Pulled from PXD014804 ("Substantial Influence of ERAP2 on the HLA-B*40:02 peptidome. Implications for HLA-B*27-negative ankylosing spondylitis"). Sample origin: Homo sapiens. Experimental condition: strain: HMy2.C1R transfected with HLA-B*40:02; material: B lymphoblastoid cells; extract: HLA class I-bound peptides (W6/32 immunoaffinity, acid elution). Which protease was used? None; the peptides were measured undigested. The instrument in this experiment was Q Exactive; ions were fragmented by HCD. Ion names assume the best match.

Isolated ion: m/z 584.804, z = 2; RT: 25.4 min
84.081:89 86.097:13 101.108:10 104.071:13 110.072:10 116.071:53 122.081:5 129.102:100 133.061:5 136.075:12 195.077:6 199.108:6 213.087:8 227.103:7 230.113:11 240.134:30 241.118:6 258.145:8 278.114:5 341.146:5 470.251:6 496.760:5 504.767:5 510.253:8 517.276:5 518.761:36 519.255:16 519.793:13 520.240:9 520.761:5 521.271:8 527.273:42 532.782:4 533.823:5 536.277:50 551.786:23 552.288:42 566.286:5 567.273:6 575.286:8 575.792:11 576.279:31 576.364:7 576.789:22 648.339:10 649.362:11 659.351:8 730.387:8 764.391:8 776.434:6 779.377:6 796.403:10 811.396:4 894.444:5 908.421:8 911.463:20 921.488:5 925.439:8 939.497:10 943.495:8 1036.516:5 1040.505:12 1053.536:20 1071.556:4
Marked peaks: y1 = 116.071 | y2 = 230.113 | y4 = 521.271 | y5 = 649.362 | y6 = 764.391 | y7 = 911.463 | y8 = 1040.505 | y8^2 = 520.761 | b2 = 258.145 | b4 = 520.240 | b5 = 648.339 | b6 = 776.434 | b7 = 939.497 | b7^2 = 470.251 | b8 = 1053.536 | b8^2 = 527.273 | y2-17 = 213.087 | y7-17 = 894.444 | b2-18 = 240.134 | b2-17 = 241.118 | b7-18 = 921.488 | b8-17 = 1036.516 | b8-17^2 = 518.761 | a1 = 101.108 | precursor-18^2 = 575.792 | YN internal = 278.114 | Imm-K-17 = 84.081 | Imm-Y = 136.075
ID: KEFDKKYNP - high
Modifications: none | Formula: C54H81N13O16 | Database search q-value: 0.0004 | Measured neutral mass: 1167.593 Da